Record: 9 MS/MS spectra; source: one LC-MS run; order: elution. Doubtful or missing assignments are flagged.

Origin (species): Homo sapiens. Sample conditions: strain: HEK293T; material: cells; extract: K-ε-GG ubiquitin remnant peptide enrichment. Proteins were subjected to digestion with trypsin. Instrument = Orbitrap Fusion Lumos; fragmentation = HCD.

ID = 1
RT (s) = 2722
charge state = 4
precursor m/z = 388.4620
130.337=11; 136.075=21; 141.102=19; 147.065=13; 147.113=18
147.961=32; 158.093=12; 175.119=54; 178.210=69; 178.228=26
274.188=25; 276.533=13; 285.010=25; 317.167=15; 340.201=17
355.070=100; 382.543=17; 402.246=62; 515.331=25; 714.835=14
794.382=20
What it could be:
  K[+114.0429]PHTESLELQVR (99%)
PTMs: a diglycine remnant of ubiquitin on K1; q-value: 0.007
Marked peaks: y1-NH3 (158.093), y1 (175.119), y2 (274.188), b2 (340.201), y3 (402.246), y4 (515.331), b6 (794.382)

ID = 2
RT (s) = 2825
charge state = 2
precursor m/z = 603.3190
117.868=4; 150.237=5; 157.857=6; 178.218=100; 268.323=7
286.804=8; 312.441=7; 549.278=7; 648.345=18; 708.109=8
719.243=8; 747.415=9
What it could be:
  DTK[+114.0429]VVSMVGR (90%)
PTMs: a diglycine remnant of ubiquitin on K3; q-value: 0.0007
Marked peaks: y5 (549.278), y6 (648.345), y7 (747.415)

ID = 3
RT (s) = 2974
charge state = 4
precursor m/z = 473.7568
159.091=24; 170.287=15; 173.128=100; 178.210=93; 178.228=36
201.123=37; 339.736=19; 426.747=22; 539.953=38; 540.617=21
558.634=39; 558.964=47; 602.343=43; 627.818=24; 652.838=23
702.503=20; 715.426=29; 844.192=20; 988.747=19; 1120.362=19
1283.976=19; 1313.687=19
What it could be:
  TVQK[+114.0429]QGFHHLWLQR (90%)
PTMs: a diglycine remnant of ubiquitin on K4; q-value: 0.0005
Marked peaks: imm. W (159.091), a2 (173.128), b2 (201.123), y6²⁺ (426.747), y4 (602.343), y10-NH3²⁺ (652.838), y5 (715.426)

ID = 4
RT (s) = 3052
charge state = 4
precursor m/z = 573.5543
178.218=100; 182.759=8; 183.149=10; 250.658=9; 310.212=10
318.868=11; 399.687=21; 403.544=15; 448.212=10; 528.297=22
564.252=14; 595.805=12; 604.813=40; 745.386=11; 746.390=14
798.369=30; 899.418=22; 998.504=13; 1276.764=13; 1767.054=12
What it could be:
  TK[+114.0429]GPDAASKLPLVTPHTQC[+57.0215]R (35%)
  TKGPDAASK[+114.0429]LPLVTPHTQC[+57.0215]R (20%)
Localization is not certain.
Marked peaks (top candidate): internal PLV (310.212), y6²⁺ (399.687), y10³⁺ (403.544), y4 (564.252), y10-H2O²⁺ (595.805), y10²⁺ (604.813), y6 (798.369), y7 (899.418)

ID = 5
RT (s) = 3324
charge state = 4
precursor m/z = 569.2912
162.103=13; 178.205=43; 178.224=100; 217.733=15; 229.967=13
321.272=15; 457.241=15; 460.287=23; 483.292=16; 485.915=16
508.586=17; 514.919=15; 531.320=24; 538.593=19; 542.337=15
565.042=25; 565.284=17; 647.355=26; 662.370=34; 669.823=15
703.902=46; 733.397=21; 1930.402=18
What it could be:
  DSGHLVHK[+114.0429]DTLHSAMAVVSR (60%)
Marked peaks: y4 (460.287), y5 (531.320), precursor-NH3⁴⁺ (565.042), y6 (662.370), y7 (733.397)

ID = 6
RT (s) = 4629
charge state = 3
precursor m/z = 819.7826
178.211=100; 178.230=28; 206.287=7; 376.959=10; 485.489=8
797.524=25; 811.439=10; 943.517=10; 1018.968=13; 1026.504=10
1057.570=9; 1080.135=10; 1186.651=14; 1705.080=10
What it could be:
  TAQALSSGSGSQETK[+114.0429]IPISLVLR (60%)
Marked peaks: y7 (797.524), y17²⁺ (943.517)

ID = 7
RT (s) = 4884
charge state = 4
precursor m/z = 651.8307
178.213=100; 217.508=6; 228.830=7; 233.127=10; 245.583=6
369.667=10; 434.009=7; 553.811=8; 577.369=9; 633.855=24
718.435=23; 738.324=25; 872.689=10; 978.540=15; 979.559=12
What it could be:
  NTFEFLK[+114.0429]ENNFQPYPLPHVR (60%)
Marked peaks: y9²⁺ (553.811), y6 (718.435), y8 (978.540)

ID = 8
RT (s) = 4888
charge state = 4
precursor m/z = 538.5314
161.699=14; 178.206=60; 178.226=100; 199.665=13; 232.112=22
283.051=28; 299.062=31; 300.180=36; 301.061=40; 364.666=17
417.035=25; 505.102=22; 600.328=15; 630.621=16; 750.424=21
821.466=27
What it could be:
  C[+57.0215]VFSDHGLLTTVAYK[+114.0429]LGR (60%)
Marked peaks: a2 (232.112), y5 (750.424), y6 (821.466)

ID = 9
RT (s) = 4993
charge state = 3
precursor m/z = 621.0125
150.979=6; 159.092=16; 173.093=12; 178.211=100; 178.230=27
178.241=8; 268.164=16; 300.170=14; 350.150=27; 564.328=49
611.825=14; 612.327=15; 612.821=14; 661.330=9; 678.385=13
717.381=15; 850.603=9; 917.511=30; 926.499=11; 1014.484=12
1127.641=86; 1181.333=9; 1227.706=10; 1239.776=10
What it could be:
  ATLWYVPLSLK[+114.0429]NVDK (65%)
  ATLWYVPLSLKNVDK[+114.0429] (20%)
Localization is not certain.
Marked peaks (top candidate): imm. W (159.092), b2 (173.093), b3-H2O (268.164), internal LW (300.170), internal WY (350.150), y9²⁺ (564.328), y5 (717.381), y7 (917.511), b8-H2O (926.499), y9 (1127.641)